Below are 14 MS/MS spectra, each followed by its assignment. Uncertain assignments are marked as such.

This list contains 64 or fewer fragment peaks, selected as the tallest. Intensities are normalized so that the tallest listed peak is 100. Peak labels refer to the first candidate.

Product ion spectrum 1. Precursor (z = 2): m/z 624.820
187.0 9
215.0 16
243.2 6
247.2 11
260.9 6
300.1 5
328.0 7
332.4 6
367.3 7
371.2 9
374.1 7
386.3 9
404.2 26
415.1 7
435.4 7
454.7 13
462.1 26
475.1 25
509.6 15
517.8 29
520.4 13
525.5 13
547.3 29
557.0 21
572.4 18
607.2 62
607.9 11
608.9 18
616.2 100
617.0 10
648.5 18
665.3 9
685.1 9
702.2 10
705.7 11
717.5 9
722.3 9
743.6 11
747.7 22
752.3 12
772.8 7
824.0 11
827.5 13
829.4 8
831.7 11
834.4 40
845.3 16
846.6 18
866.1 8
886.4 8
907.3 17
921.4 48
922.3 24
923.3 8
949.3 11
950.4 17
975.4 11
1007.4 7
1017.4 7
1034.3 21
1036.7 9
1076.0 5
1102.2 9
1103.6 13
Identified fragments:
y3: 404.2
y4: 547.3
y6^2: 374.1
y7: 834.4
y8: 921.4
y9: 1034.3
y9^2: 517.8
b2: 215.0
b3: 328.0
b4: 415.1
b7: 702.2
b8: 845.3
y9-NH3: 1017.4
a2: 187.0
a3: 300.1
prec-H2O^2: 616.2
y8 iso1: 922.3
Top hit: DVLSSSLE[+14.0157]EQK (highly likely)
Mods: methylation on E8 | Source protein: Thyroid receptor-interacting protein 11 (TRIP11, Q15643) | Observed mass: 1247.625 Da

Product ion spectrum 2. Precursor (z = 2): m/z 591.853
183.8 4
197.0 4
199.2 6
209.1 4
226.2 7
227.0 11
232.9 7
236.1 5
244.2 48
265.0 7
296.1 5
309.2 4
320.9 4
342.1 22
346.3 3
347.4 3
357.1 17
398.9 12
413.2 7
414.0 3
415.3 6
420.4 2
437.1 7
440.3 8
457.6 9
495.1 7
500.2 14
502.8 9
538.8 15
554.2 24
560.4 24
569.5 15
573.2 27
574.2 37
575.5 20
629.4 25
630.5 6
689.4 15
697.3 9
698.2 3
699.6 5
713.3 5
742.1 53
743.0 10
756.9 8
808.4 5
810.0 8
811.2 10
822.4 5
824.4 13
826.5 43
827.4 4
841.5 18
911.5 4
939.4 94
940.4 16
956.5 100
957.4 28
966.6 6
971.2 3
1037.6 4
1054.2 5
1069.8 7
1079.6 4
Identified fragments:
y2: 244.2
y3: 357.1
y4: 500.2
y5: 629.4
y6: 742.1
y7: 841.5
y8: 956.5
b2: 227.0
b3: 342.1
b5: 554.2
b7: 826.5
b8: 939.4
y2-H2O: 226.2
y7-NH3: 824.4
b2-H2O: 209.1
b7-H2O: 808.4
a2: 199.2
a4: 413.2
a8: 911.5
y5 iso1: 630.5
y6 iso1: 743.0
b7 iso1: 827.4
b8 iso1: 940.4
y8 iso1: 957.4
Top hit: ILDVLEE[+14.0157]IPK (more likely than not); ILDVLE[+14.0157]EIPK (less likely)
Localization is not certain.
Source protein: NADH dehydrogenase [ubiquinone] 1 alpha subcomplex subunit 5 (NDUFA5, Q16718) | Observed mass: 1181.691 Da

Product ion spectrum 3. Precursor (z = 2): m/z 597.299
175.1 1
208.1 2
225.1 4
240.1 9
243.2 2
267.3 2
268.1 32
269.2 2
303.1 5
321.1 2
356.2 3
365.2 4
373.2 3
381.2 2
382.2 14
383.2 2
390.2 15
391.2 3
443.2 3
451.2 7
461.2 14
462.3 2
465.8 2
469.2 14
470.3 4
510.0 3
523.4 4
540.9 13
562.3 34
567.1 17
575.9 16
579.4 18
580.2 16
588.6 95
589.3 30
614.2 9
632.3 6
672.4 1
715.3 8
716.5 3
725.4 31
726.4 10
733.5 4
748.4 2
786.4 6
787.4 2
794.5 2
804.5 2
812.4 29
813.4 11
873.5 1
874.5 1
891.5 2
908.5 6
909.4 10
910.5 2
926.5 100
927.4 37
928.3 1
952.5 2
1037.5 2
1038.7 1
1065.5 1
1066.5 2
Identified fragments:
y1: 175.1
y2: 303.1
y3: 390.2
y4: 461.2
y5: 562.3
y6: 725.4
y7: 812.4
y8: 926.5
b2: 268.1
b3: 382.2
b4: 469.2
b5: 632.3
b6: 733.5
y3-NH3: 373.2
y4-H2O: 443.2
y8-H2O: 908.5
y8-NH3: 909.4
y9-NH3: 1037.5
b3-NH3: 365.2
b4-H2O: 451.2
b5-H2O: 614.2
b6-H2O: 715.3
b7-H2O: 786.4
a2: 240.1
prec-H2O^2: 588.6
b3 iso1: 383.2
y3 iso1: 391.2
y4 iso1: 462.3
b4 iso1: 470.3
y6 iso1: 726.4
y7 iso1: 813.4
y8-NH3 iso1: 910.5
y8 iso1: 927.4
y9-NH3 iso1: 1038.7
Top hit: [+26.0157]-LQNSYTASQR (more likely than not)
Observed mass: 1192.583 Da

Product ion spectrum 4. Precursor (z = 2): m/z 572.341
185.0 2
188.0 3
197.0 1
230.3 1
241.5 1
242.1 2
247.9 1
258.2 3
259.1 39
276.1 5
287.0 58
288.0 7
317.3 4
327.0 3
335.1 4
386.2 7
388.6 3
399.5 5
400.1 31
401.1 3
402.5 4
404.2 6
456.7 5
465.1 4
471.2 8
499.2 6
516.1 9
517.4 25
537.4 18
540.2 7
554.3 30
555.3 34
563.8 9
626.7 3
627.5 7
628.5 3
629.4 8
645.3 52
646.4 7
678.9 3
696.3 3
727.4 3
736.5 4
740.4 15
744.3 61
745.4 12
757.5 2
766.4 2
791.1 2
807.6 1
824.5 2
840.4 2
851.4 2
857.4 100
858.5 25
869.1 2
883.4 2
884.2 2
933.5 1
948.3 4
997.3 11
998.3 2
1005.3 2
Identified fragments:
y2: 276.1
y3: 404.2
y4: 517.4
y5: 645.3
y6: 744.3
y7: 857.4
b2: 287.0
b3: 400.1
b6: 740.4
b8: 997.3
y2-H2O: 258.2
y3-H2O: 386.2
y6-NH3: 727.4
b7-NH3: 851.4
a4: 471.2
a2 or y4^2: 259.1
b3 iso1: 401.1
y5 iso1: 646.4
y6 iso1: 745.4
y7 iso1: 858.5
b8 iso1: 998.3
Top hit: [+26.0157]-LFLVQLQEK (more likely than not)
Observed mass: 1142.667 Da

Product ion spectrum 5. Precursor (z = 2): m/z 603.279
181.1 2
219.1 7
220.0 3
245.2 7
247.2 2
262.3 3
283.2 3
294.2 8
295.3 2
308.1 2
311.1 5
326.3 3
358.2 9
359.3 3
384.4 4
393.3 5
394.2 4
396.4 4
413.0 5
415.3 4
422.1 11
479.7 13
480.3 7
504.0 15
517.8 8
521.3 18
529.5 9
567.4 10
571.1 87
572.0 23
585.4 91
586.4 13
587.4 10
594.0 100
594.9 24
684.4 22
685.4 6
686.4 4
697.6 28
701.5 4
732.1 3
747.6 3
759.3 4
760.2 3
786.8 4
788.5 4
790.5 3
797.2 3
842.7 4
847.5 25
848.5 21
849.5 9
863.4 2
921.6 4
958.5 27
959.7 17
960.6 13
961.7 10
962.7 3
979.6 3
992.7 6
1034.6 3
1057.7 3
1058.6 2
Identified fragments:
y2: 262.3
y3: 393.3
y6: 847.5
y7: 960.6
y8: 1057.7
y8^2: 529.5
b3: 358.2
y4 or b4: 521.3
y5 or b5: 684.4
prec-H2O^2: 594.0
b3 iso1: 359.3
y7 iso1: 961.7
y8 iso1: 1058.6
Top hit: M[+15.9949]PIYYQMSR with an M+1 precursor (almost certain)
Mods: oxidation on M1 | Source protein: Ataxin-1-like (ATXN1L, P0C7T5) | Observed mass: 1204.543 Da (M+1 peak)

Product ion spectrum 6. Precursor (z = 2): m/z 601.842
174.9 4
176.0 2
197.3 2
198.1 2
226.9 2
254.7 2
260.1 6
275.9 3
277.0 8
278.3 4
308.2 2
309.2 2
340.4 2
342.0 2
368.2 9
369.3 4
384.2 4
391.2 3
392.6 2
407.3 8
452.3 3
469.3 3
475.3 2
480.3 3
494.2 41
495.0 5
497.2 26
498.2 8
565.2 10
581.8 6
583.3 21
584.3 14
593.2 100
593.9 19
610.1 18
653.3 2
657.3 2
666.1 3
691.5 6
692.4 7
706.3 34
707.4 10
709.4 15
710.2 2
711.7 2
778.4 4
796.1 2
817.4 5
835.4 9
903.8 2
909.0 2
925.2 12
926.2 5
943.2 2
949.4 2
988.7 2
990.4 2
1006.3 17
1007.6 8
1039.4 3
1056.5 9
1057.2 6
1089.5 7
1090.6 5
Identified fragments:
y2: 260.1
y3: 407.3
y4: 494.2
y6: 706.3
y7: 835.4
y8^2: 475.3
y9: 1006.3
b4: 368.2
b5: 497.2
b7: 709.4
b10: 1056.5
y7-H2O: 817.4
b7-NH3: 692.4
b8-H2O: 778.4
b5 iso1: 498.2
y6 iso1: 707.4
b7 iso1: 710.2
Top hit: [+26.0157]-LGGNEIVSFLK (more likely than not)
Observed mass: 1201.669 Da

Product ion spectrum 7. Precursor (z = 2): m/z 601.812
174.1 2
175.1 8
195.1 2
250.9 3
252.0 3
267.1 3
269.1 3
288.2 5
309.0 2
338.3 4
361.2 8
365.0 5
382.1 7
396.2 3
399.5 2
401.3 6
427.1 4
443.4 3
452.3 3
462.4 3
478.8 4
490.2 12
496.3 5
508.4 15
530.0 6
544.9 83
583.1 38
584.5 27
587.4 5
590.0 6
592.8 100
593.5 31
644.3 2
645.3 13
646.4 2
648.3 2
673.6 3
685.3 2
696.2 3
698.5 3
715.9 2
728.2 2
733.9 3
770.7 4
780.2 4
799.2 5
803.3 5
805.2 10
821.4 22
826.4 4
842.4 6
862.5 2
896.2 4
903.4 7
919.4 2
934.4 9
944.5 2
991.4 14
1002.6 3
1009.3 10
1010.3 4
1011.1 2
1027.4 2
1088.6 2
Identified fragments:
y1: 175.1
y3: 361.2
y4: 490.2
y6: 821.4
y7: 934.4
y8: 991.4
y9: 1088.6
y9^2: 544.9
b3: 269.1
b4: 382.1
b7: 842.4
y6-H2O: 803.3
b2-NH3: 195.1
b5-NH3: 583.1
b6-NH3: 696.2
a6: 685.3
prec-H2O^2: 592.8
Top hit: NPGLW[+31.9898]LESVR (highly likely)
Mods: dioxidation on W5 | Source protein: Pre-mRNA-processing factor 6 (PRPF6, O94906) | Observed mass: 1201.609 Da

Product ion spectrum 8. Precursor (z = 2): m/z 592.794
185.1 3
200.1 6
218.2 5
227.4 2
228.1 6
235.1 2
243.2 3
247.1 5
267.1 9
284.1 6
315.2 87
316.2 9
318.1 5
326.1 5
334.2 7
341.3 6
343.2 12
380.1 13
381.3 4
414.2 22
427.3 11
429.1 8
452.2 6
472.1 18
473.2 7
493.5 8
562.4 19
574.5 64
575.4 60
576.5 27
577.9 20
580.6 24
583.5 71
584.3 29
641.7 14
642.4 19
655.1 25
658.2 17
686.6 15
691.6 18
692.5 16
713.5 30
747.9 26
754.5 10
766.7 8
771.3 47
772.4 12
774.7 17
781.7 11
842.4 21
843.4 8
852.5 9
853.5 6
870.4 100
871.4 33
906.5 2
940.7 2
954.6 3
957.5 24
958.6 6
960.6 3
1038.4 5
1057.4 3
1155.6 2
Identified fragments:
y2: 218.2
y3: 315.2
y4: 414.2
y6: 642.4
y7: 713.5
y8: 842.4
y9: 957.5
b2: 228.1
b3: 343.2
b4: 472.1
b6: 658.2
b7: 771.3
b8: 870.4
b10: 1038.4
b3-NH3: 326.1
prec-H2O^2: 583.5
b4 iso1: 473.2
b7 iso1: 772.4
y8 iso1: 843.4
b8 iso1: 871.4
y9 iso1: 958.6
Top hit: [+26.0157]-NSDEADLVPAK (highly likely)
Mods: an acetaldehyde adduct on the N-terminus | Source protein: Chromobox protein homolog 1 (CBX1, P83916) | Observed mass: 1183.573 Da

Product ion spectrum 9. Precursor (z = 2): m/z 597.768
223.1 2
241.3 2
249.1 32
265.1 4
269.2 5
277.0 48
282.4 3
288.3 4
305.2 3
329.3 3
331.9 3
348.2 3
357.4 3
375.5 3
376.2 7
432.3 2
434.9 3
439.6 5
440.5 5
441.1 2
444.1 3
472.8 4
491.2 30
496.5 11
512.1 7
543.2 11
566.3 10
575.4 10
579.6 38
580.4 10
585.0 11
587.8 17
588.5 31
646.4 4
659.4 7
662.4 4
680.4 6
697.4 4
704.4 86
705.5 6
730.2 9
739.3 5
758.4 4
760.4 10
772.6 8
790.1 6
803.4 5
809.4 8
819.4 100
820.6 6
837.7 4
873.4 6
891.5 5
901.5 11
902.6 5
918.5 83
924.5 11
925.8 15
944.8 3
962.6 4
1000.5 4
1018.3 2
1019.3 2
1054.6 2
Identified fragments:
y6: 704.4
y7: 819.4
y8: 918.5
b2: 277.0
b3: 376.2
b4: 491.2
b8: 891.5
y8-NH3: 901.5
b7-H2O: 758.4
b8-H2O: 873.4
a2: 249.1
a3: 348.2
prec-H2O^2: 588.5
y6 iso1: 705.5
y7 iso1: 820.6
y8-NH3 iso1: 902.6
Top hit: [+26.0157]-SYVDPSTDER (more likely than not)
Observed mass: 1193.521 Da

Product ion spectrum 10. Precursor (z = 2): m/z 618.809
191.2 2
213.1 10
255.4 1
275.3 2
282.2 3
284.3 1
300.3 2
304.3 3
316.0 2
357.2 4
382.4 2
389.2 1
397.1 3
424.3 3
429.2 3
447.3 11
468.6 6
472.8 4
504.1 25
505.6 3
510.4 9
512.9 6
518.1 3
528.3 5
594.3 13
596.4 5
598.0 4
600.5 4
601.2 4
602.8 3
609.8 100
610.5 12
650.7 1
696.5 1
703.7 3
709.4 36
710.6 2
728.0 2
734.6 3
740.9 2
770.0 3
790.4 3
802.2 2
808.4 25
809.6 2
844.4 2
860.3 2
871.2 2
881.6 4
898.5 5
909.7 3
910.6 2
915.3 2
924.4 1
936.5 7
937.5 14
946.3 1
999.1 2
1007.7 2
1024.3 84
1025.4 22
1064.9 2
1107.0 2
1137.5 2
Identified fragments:
y2: 304.3
y3: 447.3
y4: 594.3
y5: 709.4
y6: 808.4
y7: 937.5
y8: 1024.3
y8^2: 512.9
y9: 1137.5
b2: 213.1
b5: 528.3
y8-H2O^2: 504.1
b3-H2O: 282.2
b5-H2O: 510.4
prec-H2O^2: 609.8
y6 iso1: 809.6
y8 iso1: 1025.4
Top hit: VLSEVDFE[+14.0157]ER (highly likely)
Mods: methylation on E8 | Source protein: Protein capicua homolog (CIC, Q96RK0) | Observed mass: 1235.603 Da

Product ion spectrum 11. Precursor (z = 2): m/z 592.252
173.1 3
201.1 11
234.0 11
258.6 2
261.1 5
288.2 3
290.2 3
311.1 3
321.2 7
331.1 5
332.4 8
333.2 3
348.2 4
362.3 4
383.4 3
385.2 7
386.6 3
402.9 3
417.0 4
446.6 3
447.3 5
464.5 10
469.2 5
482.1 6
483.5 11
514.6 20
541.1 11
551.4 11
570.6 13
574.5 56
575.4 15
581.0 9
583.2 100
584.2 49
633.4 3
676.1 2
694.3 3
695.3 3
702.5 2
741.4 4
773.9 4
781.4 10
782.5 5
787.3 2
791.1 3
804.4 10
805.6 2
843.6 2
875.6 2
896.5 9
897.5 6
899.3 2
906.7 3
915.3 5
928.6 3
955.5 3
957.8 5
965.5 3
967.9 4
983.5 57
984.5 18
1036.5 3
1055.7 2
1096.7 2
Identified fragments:
y2: 234.0
y4: 464.5
y5: 551.4
y6: 694.3
y7: 781.4
y8: 896.5
y9: 983.5
y10: 1096.7
b2: 201.1
b3: 288.2
b6: 633.4
y4-NH3: 447.3
y9-H2O: 965.5
y9-H2O^2: 483.5
b4-H2O: 385.2
b7-H2O: 702.5
a2: 173.1
prec-H2O^2: 583.2
y7 iso1: 782.5
y8 iso1: 897.5
y9 iso1: 984.5
Top hit: SLSDSE[+14.0157]SDDSK (highly likely)
Mods: methylation on E6 | Source protein: Chromobox protein homolog 3 (CBX3, Q13185) | Observed mass: 1182.489 Da

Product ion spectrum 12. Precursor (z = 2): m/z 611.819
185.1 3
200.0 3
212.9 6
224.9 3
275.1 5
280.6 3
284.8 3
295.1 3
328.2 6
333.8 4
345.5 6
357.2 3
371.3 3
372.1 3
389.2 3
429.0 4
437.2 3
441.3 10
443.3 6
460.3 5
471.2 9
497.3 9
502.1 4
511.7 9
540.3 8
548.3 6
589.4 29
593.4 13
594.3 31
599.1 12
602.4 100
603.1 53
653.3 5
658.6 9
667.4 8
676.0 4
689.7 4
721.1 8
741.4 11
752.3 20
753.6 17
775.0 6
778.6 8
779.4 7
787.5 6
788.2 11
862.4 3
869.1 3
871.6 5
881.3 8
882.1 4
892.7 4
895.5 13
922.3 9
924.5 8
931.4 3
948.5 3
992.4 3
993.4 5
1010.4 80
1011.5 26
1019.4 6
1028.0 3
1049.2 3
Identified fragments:
y3: 275.1
y4: 389.2
y6: 589.4
y7: 752.3
y8: 895.5
y9: 1010.4
b3: 328.2
b4: 471.2
b8: 948.5
b9: 1019.4
y4-NH3: 372.1
y9-H2O: 992.4
y9-NH3: 993.4
b8-NH3: 931.4
a2: 185.1
a4: 443.3
prec-H2O^2: 602.4
y9 iso1: 1011.5
Top hit: LVDE[+14.0157]YSLNAGK (highly likely)
Mods: methylation on E4 | Source protein: Hexokinase-1 (HK1, P19367) | Observed mass: 1221.623 Da

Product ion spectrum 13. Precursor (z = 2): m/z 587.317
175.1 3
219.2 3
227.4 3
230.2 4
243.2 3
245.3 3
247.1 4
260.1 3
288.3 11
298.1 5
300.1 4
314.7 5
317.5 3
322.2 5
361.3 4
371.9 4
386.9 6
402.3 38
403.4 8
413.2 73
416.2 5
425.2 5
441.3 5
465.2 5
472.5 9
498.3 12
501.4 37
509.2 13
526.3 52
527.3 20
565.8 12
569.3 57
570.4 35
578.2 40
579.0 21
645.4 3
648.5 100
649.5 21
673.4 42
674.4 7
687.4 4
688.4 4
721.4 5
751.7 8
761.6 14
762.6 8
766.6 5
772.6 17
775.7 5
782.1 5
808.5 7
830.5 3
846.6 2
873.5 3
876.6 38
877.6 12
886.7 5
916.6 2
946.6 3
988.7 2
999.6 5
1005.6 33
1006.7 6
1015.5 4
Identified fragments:
y1: 175.1
y2: 288.3
y3: 402.3
y4: 501.4
y5: 648.5
y6: 761.6
y7: 876.6
y8: 1005.6
b4: 413.2
b5: 526.3
b6: 673.4
b7: 772.6
b9: 999.6
y8-NH3: 988.7
a5: 498.3
a6: 645.4
prec-H2O^2: 578.2
y3 iso1: 403.4
b5 iso1: 527.3
y5 iso1: 649.5
b6 iso1: 674.4
y6 iso1: 762.6
y7 iso1: 877.6
y8 iso1: 1006.7
Top hit: [+26.0157]-AAEDLFVNIR (highly likely)
Mods: an acetaldehyde adduct on the N-terminus | Source protein: Nck-associated protein 1 (NCKAP1, Q9Y2A7) | Observed mass: 1172.619 Da

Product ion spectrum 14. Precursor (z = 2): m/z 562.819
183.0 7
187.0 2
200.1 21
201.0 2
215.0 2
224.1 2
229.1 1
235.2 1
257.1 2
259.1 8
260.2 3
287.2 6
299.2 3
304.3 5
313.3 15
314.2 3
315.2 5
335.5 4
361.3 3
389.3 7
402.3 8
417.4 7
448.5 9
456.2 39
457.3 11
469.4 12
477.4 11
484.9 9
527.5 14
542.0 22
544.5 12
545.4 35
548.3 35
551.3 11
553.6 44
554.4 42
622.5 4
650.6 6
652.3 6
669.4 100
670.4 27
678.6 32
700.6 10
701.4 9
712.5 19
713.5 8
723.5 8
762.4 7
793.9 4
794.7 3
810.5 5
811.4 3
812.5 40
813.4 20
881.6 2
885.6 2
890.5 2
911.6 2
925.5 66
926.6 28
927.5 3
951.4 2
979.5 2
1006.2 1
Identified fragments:
y3: 315.2
y4: 402.3
y7: 669.4
y8: 812.5
y9: 925.5
y10^2: 527.5
b2: 200.1
b3: 313.3
b4: 456.2
b7: 723.5
b8: 810.5
b2-NH3: 183.0
b9-NH3: 890.5
b4 iso1: 457.3
y7 iso1: 670.4
b8 iso1: 811.4
y8 iso1: 813.4
y9 iso1: 926.6
Top hit: AQLE[+14.0157]PVASPAK (highly likely)
Mods: methylation on E4 | Source protein: Plectin (PLEC, Q15149) | Observed mass: 1123.623 Da

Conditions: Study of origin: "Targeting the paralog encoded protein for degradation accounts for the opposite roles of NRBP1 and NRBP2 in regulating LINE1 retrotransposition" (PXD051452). Sample species: Homo sapiens. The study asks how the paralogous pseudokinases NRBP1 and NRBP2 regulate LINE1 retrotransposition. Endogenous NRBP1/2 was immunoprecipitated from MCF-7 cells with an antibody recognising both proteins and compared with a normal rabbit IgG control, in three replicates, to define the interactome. Digestion: trypsin. Expect fragment mass errors of up to 0.5 m/z.